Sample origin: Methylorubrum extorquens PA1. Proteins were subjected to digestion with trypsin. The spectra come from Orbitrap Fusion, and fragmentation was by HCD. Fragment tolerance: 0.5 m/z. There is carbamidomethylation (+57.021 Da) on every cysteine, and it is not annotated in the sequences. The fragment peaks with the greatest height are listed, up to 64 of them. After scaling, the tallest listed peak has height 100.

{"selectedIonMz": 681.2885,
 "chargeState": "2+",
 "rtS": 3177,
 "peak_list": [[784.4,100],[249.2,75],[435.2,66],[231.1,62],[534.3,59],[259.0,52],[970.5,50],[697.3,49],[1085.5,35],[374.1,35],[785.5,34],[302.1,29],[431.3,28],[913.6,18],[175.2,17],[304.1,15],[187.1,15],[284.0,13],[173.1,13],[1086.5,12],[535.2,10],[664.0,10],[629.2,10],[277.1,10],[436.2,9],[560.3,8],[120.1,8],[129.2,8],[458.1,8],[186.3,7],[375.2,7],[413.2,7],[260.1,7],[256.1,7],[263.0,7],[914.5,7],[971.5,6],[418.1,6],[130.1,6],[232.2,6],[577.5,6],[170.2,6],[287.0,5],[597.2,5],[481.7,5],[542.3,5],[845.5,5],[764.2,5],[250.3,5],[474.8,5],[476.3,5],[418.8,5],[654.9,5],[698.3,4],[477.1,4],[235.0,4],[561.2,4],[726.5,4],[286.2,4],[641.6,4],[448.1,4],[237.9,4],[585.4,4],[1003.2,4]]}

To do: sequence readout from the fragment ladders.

The precursor appears at m/z 681.2885 with charge 2+; its neutral mass is 1360.562 Da.

y series, C-terminal residue first, counted from water plus a proton (19.018):
y1 175.2: +156.2 = R
y2 304.1: +128.9 = E
y3 435.2: +131.1 = M
y4 534.3: +99.1 = V
y5 697.3: +163.0 = Y
y6 784.4: +87.1 = S
y7 913.6: +129.2 = E
y8 970.5: +56.9 = G
y9 1085.5: +115.0 = D
MH+ - last y ion: 276.1 = a gap consistent with E + F, or E + M(+15.99), or L/I + Y

That gives [gap 276.1]DGESYVMER; these steps do not settle the rest.

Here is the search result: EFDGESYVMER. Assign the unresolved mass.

276.1 Da is EF, whose residues add up to 276.111.
Peptide mass: 1360.561 Da (calculated).

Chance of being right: 0.99
Interpreted peaks: [(175.2, "y1"), (304.1, "y2"), (435.2, "y3"), (534.3, "y4"), (697.3, "y5"), (784.4, "y6"), (913.6, "y7"), (970.5, "y8"), (1085.5, "y9"), (277.1, "b2"), (286.2, "y2-H2O"), (287.0, "y2-NH3"), (418.1, "y3-NH3"), (374.1, "b3-H2O"), (431.3, "b4-H2O"), (560.3, "b5-H2O"), (249.2, "a2"), (120.1, "imm F"), (375.2, "b3-H2O isotope"), (436.2, "y3 isotope"), (535.2, "y4 isotope"), (698.3, "y5 isotope"), (785.5, "y6 isotope"), (914.5, "y7 isotope"), (971.5, "y8 isotope"), (1086.5, "y9 isotope")]